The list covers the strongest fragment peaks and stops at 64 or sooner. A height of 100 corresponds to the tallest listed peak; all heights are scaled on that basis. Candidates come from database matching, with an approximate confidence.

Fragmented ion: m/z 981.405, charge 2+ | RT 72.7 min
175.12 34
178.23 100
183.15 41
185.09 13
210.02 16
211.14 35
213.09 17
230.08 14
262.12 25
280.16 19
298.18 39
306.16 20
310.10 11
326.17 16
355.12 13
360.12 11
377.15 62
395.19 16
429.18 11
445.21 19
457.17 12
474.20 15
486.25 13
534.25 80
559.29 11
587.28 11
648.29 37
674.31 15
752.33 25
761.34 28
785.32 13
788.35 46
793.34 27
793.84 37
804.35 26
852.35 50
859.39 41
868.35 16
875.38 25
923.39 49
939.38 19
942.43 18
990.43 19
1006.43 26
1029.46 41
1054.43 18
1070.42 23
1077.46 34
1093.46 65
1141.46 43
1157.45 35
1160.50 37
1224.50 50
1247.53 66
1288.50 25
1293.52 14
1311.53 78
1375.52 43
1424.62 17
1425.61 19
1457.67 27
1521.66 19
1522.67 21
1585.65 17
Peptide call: FNDPLSM(ox)SMAGM(ox)NPMMR [moderate, 70%]; FNDPLSMSM(ox)AGM(ox)NPMMR [very low, 30%]
The fragments leave the site open.
Neutral mass: 1960.795 Da
Peaks accounted for (top candidate):
ion	m/z
y1+	175.12
y2+	306.16
y4+	534.25
y5+	648.29
y7+	852.35
y8+	923.39
y9+	1054.43
y10+	1141.46
y11+	1288.50
y12+	1375.52
y14+	1585.65
y14++	793.34
b2+	262.12
b3+	377.15
b4+	474.20
b5+	587.28
b6+	674.31
y7-CH4SO+	788.35
y8-CH4SO+	859.39
y9-CH4SO+	990.43
y10-CH4SO+	1077.46
y11-CH4SO+	1224.50
y12-CH4SO+	1311.53
y13-CH4SO+	1424.62
y14-CH4SO+	1521.66
y14-CH4SO++	761.34
b3-NH3+	360.12
b4-NH3+	457.17
a5+	559.29
PLS-H2O internal	280.16
PLS internal	298.18
DPL internal	326.17
PLSM(ox) internal	445.21
y14++ isotope	793.84
y13-CH4SO+ isotope	1425.61
y14-CH4SO+ isotope	1522.67

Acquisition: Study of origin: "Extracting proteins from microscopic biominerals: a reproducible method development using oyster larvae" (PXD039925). Sample from Magallana hongkongensis. Conditions of this sample: material: larval shell; time: larva. The proteins underwent trypsin digestion. The spectra come from Orbitrap Fusion Lumos, and fragmentation was by HCD.